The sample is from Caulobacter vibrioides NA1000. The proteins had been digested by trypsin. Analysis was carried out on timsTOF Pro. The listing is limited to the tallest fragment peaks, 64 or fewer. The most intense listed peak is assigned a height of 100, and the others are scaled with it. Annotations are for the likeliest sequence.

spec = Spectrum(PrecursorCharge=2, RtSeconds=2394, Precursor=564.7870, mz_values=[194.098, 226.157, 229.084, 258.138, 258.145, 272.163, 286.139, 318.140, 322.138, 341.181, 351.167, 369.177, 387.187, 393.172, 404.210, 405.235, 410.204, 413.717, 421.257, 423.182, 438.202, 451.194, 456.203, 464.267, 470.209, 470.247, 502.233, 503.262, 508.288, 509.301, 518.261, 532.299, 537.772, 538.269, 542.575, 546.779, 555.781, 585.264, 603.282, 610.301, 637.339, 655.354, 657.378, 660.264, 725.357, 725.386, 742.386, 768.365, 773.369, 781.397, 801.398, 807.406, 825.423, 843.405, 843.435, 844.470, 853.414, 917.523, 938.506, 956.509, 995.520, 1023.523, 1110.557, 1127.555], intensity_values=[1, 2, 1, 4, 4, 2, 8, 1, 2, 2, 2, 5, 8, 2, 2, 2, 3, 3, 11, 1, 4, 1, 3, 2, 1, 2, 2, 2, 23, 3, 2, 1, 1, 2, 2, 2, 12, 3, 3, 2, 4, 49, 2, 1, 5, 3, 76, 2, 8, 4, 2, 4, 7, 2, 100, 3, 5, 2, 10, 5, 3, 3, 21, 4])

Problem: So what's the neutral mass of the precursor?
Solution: 1127.559 Da, i.e. (m/z − 1.00728) × 2.

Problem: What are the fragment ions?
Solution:
mz,ion
421.26,y3+
508.29,y4+
655.35,y5+
742.39,y6+
843.44,y7+
956.51,y8+
286.14,b3+
387.19,b4+
637.34,y5-H2O+
725.36,y6-NH3+
825.42,y7-H2O+
938.51,y8-H2O+
470.25,y8-NH3++
995.52,y9-H2O+
369.18,b4-H2O+
456.20,b5-H2O+
603.28,b6-H2O+
258.15,a3+
555.78,p-H2O++
322.14,internal-SFS

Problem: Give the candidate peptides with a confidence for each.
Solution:
  DGLTSFSFVR | 0.99

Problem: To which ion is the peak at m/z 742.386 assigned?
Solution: The ion at m/z 742.386 is y6+, corresponding to the last 6 residues (SFSFVR), charge 1+.

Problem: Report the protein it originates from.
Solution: Lipoprotein (CCNA_02597, A0A0H3C9H7), residues 77 to 86.

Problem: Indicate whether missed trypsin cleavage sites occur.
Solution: No missed cleavages.

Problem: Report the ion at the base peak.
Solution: The signal at m/z 843.435 is annotated y7+: the last 7 residues (TSFSFVR), charge 1+.